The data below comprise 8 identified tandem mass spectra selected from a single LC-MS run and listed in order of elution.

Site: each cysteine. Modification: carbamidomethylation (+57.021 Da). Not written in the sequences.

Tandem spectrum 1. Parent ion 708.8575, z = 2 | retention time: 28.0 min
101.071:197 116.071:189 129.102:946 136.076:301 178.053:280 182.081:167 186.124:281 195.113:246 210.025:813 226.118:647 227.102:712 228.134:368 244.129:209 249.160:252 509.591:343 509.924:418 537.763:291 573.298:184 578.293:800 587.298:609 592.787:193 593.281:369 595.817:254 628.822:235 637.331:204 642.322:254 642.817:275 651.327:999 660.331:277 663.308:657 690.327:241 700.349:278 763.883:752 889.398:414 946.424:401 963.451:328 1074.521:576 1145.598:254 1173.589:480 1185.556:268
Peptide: IYDRDPEGKVQP
How sure: almost certain
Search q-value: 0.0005
What each peak is: imm Q = 101.071, y1 = 116.071, imm Y = 136.076, internal-GK = 186.124, y2-H2O = 226.118, y2-NH3 = 227.102, internal-VQ = 228.134, y2 = 244.129, a2 = 249.160, b9++ = 537.763, b10-H2O++ = 578.293, b10++ = 587.298, b11-H2O++ = 642.322, b11-NH3++ = 642.817, b11++ = 651.327, b5 = 663.308, precursor-NH3++ = 700.349, b7 = 889.398, b8 = 946.424, b9 = 1074.521, a10 = 1145.598, b10 = 1173.589

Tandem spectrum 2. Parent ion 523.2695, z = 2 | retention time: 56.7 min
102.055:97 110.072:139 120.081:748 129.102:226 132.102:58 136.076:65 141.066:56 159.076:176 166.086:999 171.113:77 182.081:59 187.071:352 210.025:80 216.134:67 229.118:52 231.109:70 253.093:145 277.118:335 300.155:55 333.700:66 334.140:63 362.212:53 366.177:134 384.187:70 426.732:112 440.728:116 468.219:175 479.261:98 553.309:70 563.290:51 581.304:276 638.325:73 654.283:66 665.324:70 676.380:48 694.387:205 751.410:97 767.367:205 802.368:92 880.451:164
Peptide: SKHDIIGEF
How sure: almost certain
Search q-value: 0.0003
What each peak is: imm E = 102.055, imm H = 110.072, imm F = 120.081, internal-GE-CO = 159.076, y1 = 166.086, internal-IG = 171.113, internal-GE = 187.071, b2 = 216.134, internal-DI = 229.118, internal-HD = 253.093, y2-H2O = 277.118, internal-IGE = 300.155, y3-H2O = 334.140, internal-HDI = 366.177, b8++ = 440.728, b4 = 468.219, internal-HDII = 479.261, a5 = 553.309, b5-H2O = 563.290, b5 = 581.304, b6-H2O = 676.380, b6 = 694.387, b7 = 751.410, b8 = 880.451

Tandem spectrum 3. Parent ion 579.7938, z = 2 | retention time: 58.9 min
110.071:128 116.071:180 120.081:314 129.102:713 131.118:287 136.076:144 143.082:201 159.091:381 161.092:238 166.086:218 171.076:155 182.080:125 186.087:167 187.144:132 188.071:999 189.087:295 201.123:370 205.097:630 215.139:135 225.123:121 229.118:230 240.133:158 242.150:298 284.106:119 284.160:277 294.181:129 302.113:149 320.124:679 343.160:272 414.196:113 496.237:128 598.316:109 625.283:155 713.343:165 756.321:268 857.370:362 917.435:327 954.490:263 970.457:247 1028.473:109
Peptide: LQEKGPSVDW
How sure: highly likely
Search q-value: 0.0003
What each peak is: imm W = 159.091, y1 = 205.097, b2-NH3 = 225.123, b2 = 242.150, internal-PSV = 284.160, y2-H2O = 302.113, y2 = 320.124, y8 = 917.435, b9 = 954.490, y9-NH3 = 1028.473
Another precursor seems to contribute: STLTMESDKF [z=2] - y1 = 166.086, b2 = 189.087, y2 = 294.181, y4 = 496.237, y5 = 625.283, y6 = 756.321, y7 = 857.370, y8 = 970.457

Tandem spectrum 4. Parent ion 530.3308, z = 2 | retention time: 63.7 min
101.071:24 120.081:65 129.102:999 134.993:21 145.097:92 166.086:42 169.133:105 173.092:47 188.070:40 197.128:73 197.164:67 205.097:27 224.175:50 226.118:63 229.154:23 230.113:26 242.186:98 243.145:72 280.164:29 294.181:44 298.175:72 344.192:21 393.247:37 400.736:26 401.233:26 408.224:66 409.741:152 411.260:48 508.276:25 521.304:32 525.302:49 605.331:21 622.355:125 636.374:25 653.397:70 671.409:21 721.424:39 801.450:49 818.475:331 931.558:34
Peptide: KLPVTINKF
How sure: almost certain
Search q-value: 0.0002
What each peak is: imm F = 120.081, y1 = 166.086, b2-H2O = 224.175, b2 = 242.186, internal-PVT-H2O = 280.164, y2 = 294.181, internal-PVT = 298.175, y7-H2O++ = 400.736, y7-NH3++ = 401.233, y3 = 408.224, y7++ = 409.741, internal-LPVT = 411.260, y4 = 521.304, internal-PVTIN = 525.302, y5-NH3 = 605.331, y5 = 622.355, internal-PVTINK = 653.397, y6 = 721.424, y7-NH3 = 801.450, y7 = 818.475, y8 = 931.558

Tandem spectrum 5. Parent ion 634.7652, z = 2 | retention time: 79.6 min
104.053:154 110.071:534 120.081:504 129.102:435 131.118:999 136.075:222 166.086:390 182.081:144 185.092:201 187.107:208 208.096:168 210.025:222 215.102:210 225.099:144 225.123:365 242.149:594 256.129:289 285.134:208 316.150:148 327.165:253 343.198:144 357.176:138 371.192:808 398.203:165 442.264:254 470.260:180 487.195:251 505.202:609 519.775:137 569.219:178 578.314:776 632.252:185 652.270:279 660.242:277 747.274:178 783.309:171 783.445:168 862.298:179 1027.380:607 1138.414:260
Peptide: LQDEMFHSDF
How sure: almost certain
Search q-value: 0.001
What each peak is: imm M = 104.053, imm H = 110.071, imm F = 120.081, y1 = 166.086, internal-HS = 225.099, b2-NH3 = 225.123, b2 = 242.149, internal-FH = 285.134, b3 = 357.176, y4-H2O = 487.195, y4 = 505.202, y9-H2O++ = 569.219, y5 = 652.270, y6 = 783.309, y8 = 1027.380, y9-NH3 = 1138.414

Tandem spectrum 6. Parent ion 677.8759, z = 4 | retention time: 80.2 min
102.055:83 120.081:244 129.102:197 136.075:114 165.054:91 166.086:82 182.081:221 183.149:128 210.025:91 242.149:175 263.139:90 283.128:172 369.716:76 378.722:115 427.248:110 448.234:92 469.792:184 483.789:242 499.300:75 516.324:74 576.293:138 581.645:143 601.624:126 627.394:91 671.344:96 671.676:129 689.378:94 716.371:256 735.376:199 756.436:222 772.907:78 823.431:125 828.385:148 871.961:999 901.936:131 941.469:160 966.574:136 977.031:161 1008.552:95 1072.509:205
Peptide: RIQTKEPLPTLPLGRSADVRQGEF
How sure: highly likely
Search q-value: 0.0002
What each peak is: imm E = 102.055, imm F = 120.081, y1 = 166.086, internal-IQ = 242.149, b6-H2O++ = 369.716, b6++ = 378.722, b7++ = 427.248, b8++ = 483.789, b4 = 499.300, y16+++ = 581.645, b5 = 627.394, y13++ = 716.371, y6 = 735.376, b6 = 756.436, y14++ = 772.907, y15++ = 823.431, y16++ = 871.961, b8 = 966.574, y18++ = 977.031

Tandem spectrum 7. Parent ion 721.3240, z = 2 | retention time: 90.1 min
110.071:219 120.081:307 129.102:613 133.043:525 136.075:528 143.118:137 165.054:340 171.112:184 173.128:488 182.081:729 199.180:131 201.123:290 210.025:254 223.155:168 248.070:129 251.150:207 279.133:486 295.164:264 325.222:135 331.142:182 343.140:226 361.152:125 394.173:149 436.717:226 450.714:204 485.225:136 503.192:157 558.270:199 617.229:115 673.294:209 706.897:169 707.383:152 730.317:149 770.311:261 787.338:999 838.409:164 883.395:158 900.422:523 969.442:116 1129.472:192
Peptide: VACGGLDNICSIY
How sure: almost certain
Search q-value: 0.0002
What each peak is: imm C(cam) = 133.043, imm Y = 136.075, a2 = 143.118, b2 = 171.112, internal-SI-CO = 173.128, y1 = 182.081, internal-SI = 201.123, internal-CS = 248.070, y2 = 295.164, b3 = 331.142, internal-ICS-H2O = 343.140, internal-ICS = 361.152, internal-DNIC = 503.192, b6 = 558.270, b7 = 673.294, b8-NH3 = 770.311, b8 = 787.338, b9-NH3 = 883.395, b9 = 900.422, b11-H2O = 1129.472

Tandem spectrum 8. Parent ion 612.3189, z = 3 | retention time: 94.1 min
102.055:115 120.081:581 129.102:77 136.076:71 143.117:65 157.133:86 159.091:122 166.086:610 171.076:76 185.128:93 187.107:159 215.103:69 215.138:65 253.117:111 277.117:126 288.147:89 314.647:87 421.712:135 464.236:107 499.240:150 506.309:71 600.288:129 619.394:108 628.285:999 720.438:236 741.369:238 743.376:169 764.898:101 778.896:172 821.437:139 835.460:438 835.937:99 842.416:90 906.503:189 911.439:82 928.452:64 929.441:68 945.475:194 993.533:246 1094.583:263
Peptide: RMPNEITSADTIRALF
How sure: almost certain
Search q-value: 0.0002
What each peak is: imm E = 102.055, imm F = 120.081, internal-AL-CO = 157.133, y1 = 166.086, internal-AL = 185.128, internal-IT = 215.138, b2 = 288.147, b5++ = 314.647, b7++ = 421.712, b4 = 499.240, y4 = 506.309, a5 = 600.288, y5 = 619.394, b5 = 628.285, y6 = 720.438, b6 = 741.369, b13++ = 743.376, b14++ = 778.896, y7 = 835.460, b7 = 842.416, y8 = 906.503, b8-H2O = 911.439, b8 = 929.441, y9 = 993.533, y10 = 1094.583

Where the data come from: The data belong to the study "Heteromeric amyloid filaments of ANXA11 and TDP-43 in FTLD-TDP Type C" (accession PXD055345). The sample is from Homo sapiens. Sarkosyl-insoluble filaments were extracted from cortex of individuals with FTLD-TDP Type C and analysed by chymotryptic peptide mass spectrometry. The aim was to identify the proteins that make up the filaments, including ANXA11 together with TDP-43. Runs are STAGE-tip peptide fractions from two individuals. Proteolytic enzyme: chymotrypsin. Note that the data were acquired on Q Exactive Plus with HCD fragmentation.